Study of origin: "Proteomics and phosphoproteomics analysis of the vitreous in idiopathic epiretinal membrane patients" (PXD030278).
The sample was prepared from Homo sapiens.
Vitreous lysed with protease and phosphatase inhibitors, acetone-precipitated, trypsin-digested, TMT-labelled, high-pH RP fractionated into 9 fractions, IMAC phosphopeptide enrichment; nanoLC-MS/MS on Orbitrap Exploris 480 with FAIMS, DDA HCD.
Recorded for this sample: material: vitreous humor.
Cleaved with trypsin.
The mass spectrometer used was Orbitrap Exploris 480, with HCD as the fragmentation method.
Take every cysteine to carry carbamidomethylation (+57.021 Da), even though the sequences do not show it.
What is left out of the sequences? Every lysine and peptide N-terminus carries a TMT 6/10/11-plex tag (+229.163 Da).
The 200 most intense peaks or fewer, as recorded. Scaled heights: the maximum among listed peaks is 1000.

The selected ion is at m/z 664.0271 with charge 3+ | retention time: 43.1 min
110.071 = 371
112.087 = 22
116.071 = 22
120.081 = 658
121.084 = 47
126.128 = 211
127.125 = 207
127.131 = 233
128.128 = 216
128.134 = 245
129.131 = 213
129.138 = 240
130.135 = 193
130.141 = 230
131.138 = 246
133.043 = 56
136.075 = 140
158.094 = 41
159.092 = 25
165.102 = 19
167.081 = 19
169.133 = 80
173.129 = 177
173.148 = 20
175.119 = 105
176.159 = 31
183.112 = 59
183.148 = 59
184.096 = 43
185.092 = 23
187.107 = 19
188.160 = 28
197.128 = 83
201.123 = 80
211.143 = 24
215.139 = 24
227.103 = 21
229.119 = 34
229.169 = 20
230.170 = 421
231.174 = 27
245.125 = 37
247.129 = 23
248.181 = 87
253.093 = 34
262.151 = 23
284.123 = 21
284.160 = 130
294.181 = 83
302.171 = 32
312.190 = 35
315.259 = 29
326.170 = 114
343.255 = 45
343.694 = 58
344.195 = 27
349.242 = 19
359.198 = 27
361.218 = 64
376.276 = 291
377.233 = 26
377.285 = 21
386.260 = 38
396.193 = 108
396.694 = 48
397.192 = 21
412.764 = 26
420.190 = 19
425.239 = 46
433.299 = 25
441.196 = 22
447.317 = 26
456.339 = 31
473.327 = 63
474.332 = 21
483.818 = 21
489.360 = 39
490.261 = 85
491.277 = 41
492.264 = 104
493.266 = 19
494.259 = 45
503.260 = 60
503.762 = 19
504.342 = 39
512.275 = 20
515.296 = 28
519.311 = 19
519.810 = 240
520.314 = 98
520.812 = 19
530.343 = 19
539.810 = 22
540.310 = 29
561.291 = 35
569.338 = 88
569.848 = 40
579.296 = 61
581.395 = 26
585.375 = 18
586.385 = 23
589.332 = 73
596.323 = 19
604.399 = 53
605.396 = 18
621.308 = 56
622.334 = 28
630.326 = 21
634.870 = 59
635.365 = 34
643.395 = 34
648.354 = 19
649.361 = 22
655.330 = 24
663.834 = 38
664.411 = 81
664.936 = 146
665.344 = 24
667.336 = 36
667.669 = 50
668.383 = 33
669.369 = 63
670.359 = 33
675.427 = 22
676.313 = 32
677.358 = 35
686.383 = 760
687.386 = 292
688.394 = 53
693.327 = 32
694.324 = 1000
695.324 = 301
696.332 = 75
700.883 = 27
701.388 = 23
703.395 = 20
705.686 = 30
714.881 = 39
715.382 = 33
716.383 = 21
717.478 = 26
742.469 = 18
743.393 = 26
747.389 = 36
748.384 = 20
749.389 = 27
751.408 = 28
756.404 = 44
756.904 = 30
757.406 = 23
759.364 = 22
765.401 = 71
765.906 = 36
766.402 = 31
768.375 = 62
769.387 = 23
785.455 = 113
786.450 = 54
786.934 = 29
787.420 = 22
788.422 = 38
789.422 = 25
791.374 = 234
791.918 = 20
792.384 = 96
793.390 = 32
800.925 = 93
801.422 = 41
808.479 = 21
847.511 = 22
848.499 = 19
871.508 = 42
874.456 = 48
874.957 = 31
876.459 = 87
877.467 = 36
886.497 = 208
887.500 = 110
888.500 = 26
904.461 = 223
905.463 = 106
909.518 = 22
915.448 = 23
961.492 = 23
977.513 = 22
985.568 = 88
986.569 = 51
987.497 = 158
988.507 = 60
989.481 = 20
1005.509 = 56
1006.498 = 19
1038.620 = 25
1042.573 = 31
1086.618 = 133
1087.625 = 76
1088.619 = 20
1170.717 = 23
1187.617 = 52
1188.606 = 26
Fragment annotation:
175.119	y1
262.151	y2
361.218	y3
490.261	y4
589.332	y5
686.383	y6
343.694	y6 2+
785.455	y7
886.497	y8
985.568	y9
1086.618	y10
377.233	b1
492.264	b2
579.296	b3
694.324	b4
791.374	b5
904.461	b6
1005.509	b7
158.094	y1-NH3
245.125	y2-NH3
668.383	y6-H2O
561.291	b3-H2O
676.313	b4-H2O
987.497	b7-H2O
1187.617	b9-H2O
349.242	a1
977.513	a7
169.133	int(VP-CO)
173.129	int(TV-CO)
183.112	int(TV-H2O)
183.148	int(PI-CO)
187.107	int(VS)
197.128	int(VP)
201.123	int(TV)
211.143	int(PI)
215.139	int(IT)
229.119	int(VE)
284.160	int(TVT-H2O)
294.181	int(PIT-H2O)
302.171	int(TVT)
312.190	int(PIT)
326.170	int(DPI)
425.239	int(VPVE)
512.275	int(PVEVS)
112.087	R-NH3 immonium
120.081	F immonium
230.170	whole tag
126.128	reporter ion
127.125	reporter ion
127.131	reporter ion
128.128	reporter ion
128.134	reporter ion
129.131	reporter ion
129.138	reporter ion
130.135	reporter ion
130.141	reporter ion
131.138	reporter ion
121.084	F immonium iso1
231.174	whole tag iso1
344.195	y6 2+ iso1
493.266	b2 iso1
687.386	y6 iso1
688.394	y6 iso2
695.324	b4 iso1
696.332	b4 iso2
792.384	b5 iso1
793.390	b5 iso2
887.500	y8 iso1
888.500	y8 iso2
905.463	b6 iso1
986.569	y9 iso1
988.507	b7-H2O iso1
1087.625	y10 iso1
1088.619	y10 iso2
Rank 1: FDSDPITVTVPVEVSR
ID confidence: high
Precursor mass error: -1.4 ppm; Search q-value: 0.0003; Protein: Clusterin (CLU, P10909); Organism: Homo sapiens; Precursor neutral mass: 1989.059 Da; Stretches of unproven order: none